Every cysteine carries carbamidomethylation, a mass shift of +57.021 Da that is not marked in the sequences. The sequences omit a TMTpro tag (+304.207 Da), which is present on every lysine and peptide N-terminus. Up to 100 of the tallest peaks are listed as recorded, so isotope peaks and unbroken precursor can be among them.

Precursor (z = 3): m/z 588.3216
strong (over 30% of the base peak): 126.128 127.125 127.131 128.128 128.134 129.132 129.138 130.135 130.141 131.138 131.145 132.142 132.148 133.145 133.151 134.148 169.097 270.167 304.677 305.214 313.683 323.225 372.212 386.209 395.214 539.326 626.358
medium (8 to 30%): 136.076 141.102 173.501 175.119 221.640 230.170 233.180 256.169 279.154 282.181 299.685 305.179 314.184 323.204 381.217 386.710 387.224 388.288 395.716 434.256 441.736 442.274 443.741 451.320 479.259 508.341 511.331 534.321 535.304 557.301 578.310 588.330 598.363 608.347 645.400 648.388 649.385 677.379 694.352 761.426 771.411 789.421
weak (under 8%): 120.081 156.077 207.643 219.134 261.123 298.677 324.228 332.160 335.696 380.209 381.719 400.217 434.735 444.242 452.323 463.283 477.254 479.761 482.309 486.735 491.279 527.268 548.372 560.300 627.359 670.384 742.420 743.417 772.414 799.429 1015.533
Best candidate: HDLETAM[+15.9949]HGK [strong]
PTMs: oxidation on M7
Molecular formula: C63[13C]14H125N17[15N]4O23S
Precursor error: +5.7 ppm
Share of listed intensity explained: 57%
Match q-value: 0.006
Protein match: CAP-Gly domain-containing linker protein 2 (Clip2, O55156)
Location: 672-681
Organism: Rattus norvegicus
Identified fragments:
126.128,reporter
127.125,reporter
127.131,reporter
128.128,reporter
128.134,reporter
129.132,reporter
129.138,reporter
130.135,reporter
130.141,reporter
131.138,reporter
131.145,reporter
132.142,reporter
132.148,reporter
133.145,reporter
133.151,reporter
134.148,reporter
221.640,b1^2
279.154,b2^2
305.214,whole tag
323.204,y3^2
335.696,b3^2
400.217,b4^2
441.736,b5-H2O^2
442.274,b1
451.320,y1
452.323,y1 isotope
477.254,b6-H2O^2
508.341,y2
557.301,b2
645.400,y3
670.384,b3
799.429,b4

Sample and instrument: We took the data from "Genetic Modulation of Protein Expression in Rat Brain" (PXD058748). The origin of the sample is Rattus norvegicus. Experimental condition: material: whole brain. The digesting enzyme was trypsin. Note that the data were acquired on Orbitrap Fusion with HCD fragmentation.